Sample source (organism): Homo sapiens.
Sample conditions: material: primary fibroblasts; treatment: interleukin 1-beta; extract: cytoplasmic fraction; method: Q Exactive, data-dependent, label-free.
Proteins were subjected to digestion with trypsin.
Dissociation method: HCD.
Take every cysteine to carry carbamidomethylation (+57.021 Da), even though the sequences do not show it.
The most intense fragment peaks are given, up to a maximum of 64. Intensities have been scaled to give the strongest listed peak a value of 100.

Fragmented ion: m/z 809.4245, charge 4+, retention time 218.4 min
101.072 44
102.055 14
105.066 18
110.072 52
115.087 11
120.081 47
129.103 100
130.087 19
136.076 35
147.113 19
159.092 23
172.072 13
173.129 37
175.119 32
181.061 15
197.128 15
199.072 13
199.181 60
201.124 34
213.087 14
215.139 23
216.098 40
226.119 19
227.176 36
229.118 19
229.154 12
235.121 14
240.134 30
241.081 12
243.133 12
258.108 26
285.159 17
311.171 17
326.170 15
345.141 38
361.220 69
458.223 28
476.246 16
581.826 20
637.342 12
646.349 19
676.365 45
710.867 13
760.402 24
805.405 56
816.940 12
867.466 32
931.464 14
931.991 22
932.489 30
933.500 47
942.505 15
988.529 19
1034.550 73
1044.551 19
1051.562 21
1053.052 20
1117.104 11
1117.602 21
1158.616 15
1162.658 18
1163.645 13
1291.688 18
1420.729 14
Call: ISQEIGNLM[+15.9949]KEIETLVEEKTKESLDVSR (confidence 99%)
Molecular formula: C137H236N36O51S
Error: -0.4 ppm
Cleavages seen: 19 of 27
Source protein: Prolyl 3-hydroxylase 1 (P3H1, Q32P28)
Position in protein: 417-444
Measured neutral mass: 3233.669 Da
Assignments: 101.072 (Q immonium); 102.055 (E immonium); 172.072 (int. GN); 173.129 (a2); 175.119 (y1); 197.128 (int. TL-H2O); 201.124 (b2); 215.139 (int. TL); 216.098 (int. SQ); 229.118 (int. VE); 243.133 (int. EI); 258.108 (int. QE); 285.159 (int. IGN); 311.171 (b3-H2O); 345.141 (int. SQE); 361.220 (y3); 458.223 (b4); 476.246 (y4); 581.826 (y10++); 637.342 (y11-H2O++); 646.349 (y11++); 676.365 (y6); 710.867 (y12++); 760.402 (y13++); 805.405 (y7); 816.940 (y14++); 867.466 (y15++); 931.991 (y16++); 932.489 (y16++ isotope); 933.500 (y8); 988.529 (y17++); 1034.550 (y9); 1053.052 (y18++); 1117.104 (y19++); 1117.602 (y19++ isotope); 1291.688 (y11); 1420.729 (y12)